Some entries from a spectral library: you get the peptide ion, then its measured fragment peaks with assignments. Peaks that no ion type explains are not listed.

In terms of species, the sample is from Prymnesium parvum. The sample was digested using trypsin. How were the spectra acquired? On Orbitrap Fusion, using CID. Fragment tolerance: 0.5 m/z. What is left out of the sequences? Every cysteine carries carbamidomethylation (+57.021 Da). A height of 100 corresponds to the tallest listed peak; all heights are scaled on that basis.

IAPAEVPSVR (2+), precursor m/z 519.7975
moz=175.15, h=2, ion=y1
moz=427.76, h=100, ion=y8^2
moz=458.27, h=7, ion=y4
moz=482.21, h=2, ion=b5
moz=557.27, h=2, ion=y5
moz=581.38, h=6, ion=b6
moz=854.54, h=7, ion=y8
Reliability: confident

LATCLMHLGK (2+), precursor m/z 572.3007
moz=185.17, h=8, ion=b2
moz=204.12, h=10, ion=y2
moz=286.18, h=4, ion=b3
moz=317.26, h=15, ion=y3
moz=429.70, h=6, ion=y7^2
moz=446.23, h=3, ion=b4
moz=454.31, h=23, ion=y4
moz=480.22, h=68, ion=y8^2
moz=515.78, h=26, ion=y9^2
moz=541.38, h=10, ion=b5-H2O
moz=559.34, h=16, ion=b5
moz=560.31, h=5, ion=b5 M+1
moz=563.27, h=100, ion=prec-H2O^2
moz=585.37, h=26, ion=y5
moz=672.28, h=6, ion=b6-H2O
moz=690.29, h=7, ion=b6
moz=698.36, h=20, ion=y6
moz=827.41, h=17, ion=b7
moz=858.44, h=21, ion=y7
moz=940.57, h=22, ion=b8
moz=959.49, h=34, ion=y8
moz=997.48, h=8, ion=b9
moz=1030.62, h=5, ion=y9
Reliability: confident

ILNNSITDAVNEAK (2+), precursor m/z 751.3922
moz=324.09, h=6, ion=b3-NH3
moz=455.19, h=7, ion=b4
moz=461.25, h=38, ion=y4
moz=524.27, h=9, ion=b5-H2O
moz=542.30, h=16, ion=b5
moz=560.28, h=16, ion=y5
moz=631.30, h=21, ion=y6
moz=637.29, h=13, ion=b6-H2O
moz=638.30, h=29, ion=b6-NH3 or y12^2
moz=655.38, h=17, ion=b6
moz=694.82, h=10, ion=y13^2
moz=729.40, h=6, ion=y7-NH3
moz=742.39, h=59, ion=prec-H2O^2
moz=746.27, h=7, ion=y7
moz=829.46, h=6, ion=y8-H2O
moz=847.44, h=100, ion=y8
moz=848.33, h=7, ion=y8 M+1
moz=871.45, h=6, ion=b8
moz=925.41, h=6, ion=b9-NH3
moz=960.54, h=42, ion=y9
moz=1024.50, h=17, ion=b10-NH3
moz=1025.60, h=9, ion=b10-NH3 M+1
moz=1029.55, h=8, ion=y10-H2O
moz=1041.52, h=12, ion=b10
moz=1047.53, h=26, ion=y10
moz=1161.69, h=22, ion=y11
moz=1258.51, h=8, ion=y12-NH3
moz=1275.57, h=31, ion=y12
moz=1284.62, h=10, ion=b12
Reliability: confident

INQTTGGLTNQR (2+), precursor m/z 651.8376
moz=228.17, h=12, ion=b2
moz=303.21, h=16, ion=y2
moz=356.19, h=21, ion=b3
moz=417.19, h=47, ion=y3
moz=439.20, h=11, ion=b4-H2O
moz=457.24, h=26, ion=b4
moz=518.35, h=75, ion=y4
moz=519.27, h=16, ion=y4 M+1
moz=538.29, h=28, ion=y10^2
moz=540.27, h=27, ion=b5-H2O
moz=558.28, h=23, ion=b5
moz=595.28, h=18, ion=y11^2
moz=598.30, h=8, ion=b6-NH3
moz=615.33, h=8, ion=b6
moz=631.37, h=22, ion=y5
moz=642.84, h=97, ion=prec-H2O^2
moz=688.37, h=40, ion=y6
moz=689.43, h=7, ion=y6 M+1
moz=745.44, h=100, ion=y7
moz=746.40, h=32, ion=y7 M+1
moz=767.31, h=8, ion=b8-H2O
moz=768.44, h=15, ion=b8-NH3
moz=785.39, h=17, ion=b8
moz=786.48, h=7, ion=b8 M+1
moz=846.49, h=75, ion=y8
moz=847.45, h=23, ion=y8 M+1
moz=868.49, h=9, ion=b9-H2O
moz=886.53, h=11, ion=b9
moz=930.48, h=8, ion=y9-NH3
moz=947.52, h=65, ion=y9
moz=948.50, h=23, ion=y9 M+1
moz=1075.56, h=25, ion=y10
moz=1076.63, h=9, ion=y10 M+1
moz=1128.64, h=7, ion=b11
Reliability: confident